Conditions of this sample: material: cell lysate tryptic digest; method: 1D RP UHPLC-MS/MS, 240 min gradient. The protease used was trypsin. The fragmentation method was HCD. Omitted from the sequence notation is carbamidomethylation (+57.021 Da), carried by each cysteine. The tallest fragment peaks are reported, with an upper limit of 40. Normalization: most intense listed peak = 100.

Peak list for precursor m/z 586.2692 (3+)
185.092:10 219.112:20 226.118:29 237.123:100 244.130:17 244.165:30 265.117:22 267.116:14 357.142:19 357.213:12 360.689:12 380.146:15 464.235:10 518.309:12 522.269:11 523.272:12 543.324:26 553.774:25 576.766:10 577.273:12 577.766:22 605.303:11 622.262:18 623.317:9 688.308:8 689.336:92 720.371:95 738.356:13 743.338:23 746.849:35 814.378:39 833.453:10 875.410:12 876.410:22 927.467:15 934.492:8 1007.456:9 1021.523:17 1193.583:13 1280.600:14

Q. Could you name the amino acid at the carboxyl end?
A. Lysine [K].

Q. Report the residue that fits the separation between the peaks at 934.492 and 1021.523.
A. Here the gap is 87.031, a match for serine (S) with its residue mass of 87.032.

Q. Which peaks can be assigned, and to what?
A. 522.269 = y4, 623.317 = y5, 720.371 = y6, 360.689 = y6^2, 833.453 = y7, 934.492 = y8, 1021.523 = y9, 1193.583 = y11, 1280.600 = y12, 689.336 = y13^2, 746.849 = y14^2, 265.117 = b2, 380.146 = b3, 605.303 = y5-18, 237.123 = a2, 185.092 = int PS, 357.142 = int DPSG

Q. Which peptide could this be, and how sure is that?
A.
1) TYDPSGDSTLPTCSKK (0.90)

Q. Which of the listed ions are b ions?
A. b2 and b3.